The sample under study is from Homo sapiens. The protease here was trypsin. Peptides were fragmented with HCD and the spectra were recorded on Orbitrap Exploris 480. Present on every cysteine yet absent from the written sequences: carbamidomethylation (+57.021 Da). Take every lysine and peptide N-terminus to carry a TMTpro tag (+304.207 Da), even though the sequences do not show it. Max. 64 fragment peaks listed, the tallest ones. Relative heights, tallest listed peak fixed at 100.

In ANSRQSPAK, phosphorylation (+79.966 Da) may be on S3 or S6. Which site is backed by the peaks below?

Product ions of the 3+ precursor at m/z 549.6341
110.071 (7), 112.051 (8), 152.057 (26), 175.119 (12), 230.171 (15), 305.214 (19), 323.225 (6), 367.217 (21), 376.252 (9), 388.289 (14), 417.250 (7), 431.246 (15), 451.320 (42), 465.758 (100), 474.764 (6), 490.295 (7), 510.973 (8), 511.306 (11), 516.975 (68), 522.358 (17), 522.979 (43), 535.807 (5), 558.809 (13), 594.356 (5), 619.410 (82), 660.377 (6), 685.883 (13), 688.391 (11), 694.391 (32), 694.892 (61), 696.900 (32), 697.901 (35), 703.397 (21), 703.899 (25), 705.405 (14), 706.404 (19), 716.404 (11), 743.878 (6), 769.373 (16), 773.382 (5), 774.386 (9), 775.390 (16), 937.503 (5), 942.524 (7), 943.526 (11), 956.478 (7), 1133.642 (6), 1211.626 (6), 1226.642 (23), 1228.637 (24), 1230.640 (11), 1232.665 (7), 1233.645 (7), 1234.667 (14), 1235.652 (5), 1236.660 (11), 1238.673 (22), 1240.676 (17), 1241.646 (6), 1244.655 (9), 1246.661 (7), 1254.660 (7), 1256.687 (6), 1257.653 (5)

Take b4^2 at 367.217 and b5^2 at 431.246: this evidence fits S6 and not S3. The modification lies on S6, hence ANSRQS[Phospho]PAK.

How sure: high
Peak identities: y1 (451.320), y2 (522.358), y3 (619.410), b1 (376.252), b2 (490.295), b4^2 (367.217), b5^2 (431.246), b4-17 (716.404), b6-98^2 (465.758), precursor-98^3 (516.975), intact tag (305.214)